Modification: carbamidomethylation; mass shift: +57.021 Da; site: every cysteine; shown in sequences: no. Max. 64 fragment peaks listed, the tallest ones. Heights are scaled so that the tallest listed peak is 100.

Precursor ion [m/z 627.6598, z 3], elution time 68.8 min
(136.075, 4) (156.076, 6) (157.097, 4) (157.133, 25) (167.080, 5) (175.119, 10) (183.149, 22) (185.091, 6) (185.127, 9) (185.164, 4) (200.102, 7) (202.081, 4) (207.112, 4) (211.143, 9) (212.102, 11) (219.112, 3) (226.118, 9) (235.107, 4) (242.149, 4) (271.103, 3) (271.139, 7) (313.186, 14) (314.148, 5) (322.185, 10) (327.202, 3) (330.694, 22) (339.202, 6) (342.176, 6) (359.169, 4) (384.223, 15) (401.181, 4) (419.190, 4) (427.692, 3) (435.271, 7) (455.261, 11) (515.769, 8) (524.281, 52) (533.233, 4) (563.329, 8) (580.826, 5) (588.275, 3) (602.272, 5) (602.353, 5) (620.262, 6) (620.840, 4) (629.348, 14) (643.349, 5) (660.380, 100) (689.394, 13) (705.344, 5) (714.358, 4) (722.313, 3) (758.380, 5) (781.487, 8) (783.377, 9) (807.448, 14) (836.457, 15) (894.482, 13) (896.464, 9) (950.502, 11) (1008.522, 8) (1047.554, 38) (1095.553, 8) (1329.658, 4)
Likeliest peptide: AIQAAPSFSNSFPQIFR
Confidence: 0.99
Next best: none
Mods: none
Molecular formula: C87H129N23O24
Error: -0.3 ppm
Share of listed intensity explained: 56%
Organism: Homo sapiens
What each peak is:
internal PS-CO 157.097
a2 157.133
internal PS-H2O 167.080
y1 175.119
internal PS 185.091
b2 185.127
internal QA 200.102
internal SN 202.081
internal SF-CO 207.112
internal PQ 226.118
internal SF 235.107
internal IQ 242.149
internal QAA 271.139
b3 313.186
y2 322.185
y5^2 330.694
internal PQI 339.202
b4 384.223
internal PSFS 419.190
y3 435.271
b5 455.261
internal PSFSN 533.233
y4 563.329
internal PSFSNS 620.262
y5-NH3 643.349
y5 660.380
y12-NH3^2 705.344
y6 807.448
y7 894.482
y16-H2O^2 896.464
y8 1008.522
y9 1095.553
y11 1329.658

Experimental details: Species of origin: Homo sapiens. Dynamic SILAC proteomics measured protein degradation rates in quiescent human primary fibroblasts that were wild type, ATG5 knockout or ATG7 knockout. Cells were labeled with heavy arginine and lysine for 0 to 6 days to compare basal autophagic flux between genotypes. Recorded for this sample: strain: HCA2-hTert; material: primary fibroblasts; genotype: ATG5 knockout; treatment: heavy SILAC labeling (13C6 Arg, 13C6 Lys); time: 4 days of labeling; medium: SILAC MEM with 15% dialyzed FBS; setting: confluent quiescent culture; fraction: 8. Method used for fragmentation: HCD.